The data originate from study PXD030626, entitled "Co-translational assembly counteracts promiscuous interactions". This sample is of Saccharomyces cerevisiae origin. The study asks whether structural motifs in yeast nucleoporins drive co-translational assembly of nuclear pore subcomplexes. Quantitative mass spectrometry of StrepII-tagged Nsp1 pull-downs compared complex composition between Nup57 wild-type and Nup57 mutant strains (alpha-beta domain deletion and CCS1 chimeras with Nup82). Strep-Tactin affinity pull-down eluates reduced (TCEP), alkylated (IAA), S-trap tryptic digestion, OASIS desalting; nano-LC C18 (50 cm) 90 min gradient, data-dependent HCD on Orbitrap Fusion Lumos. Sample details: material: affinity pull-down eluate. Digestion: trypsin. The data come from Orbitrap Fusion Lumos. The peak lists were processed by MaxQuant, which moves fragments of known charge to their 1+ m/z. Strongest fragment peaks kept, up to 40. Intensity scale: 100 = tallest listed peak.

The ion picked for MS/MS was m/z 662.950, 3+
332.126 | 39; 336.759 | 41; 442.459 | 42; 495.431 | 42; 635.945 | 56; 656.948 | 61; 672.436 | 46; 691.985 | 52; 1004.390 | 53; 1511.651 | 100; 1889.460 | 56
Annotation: y11 = 1511.65; p-H2O³⁺ = 656.95
Peptide call: EGAAM[Oxidation]YREEEEEEKDR (prob. 0.60)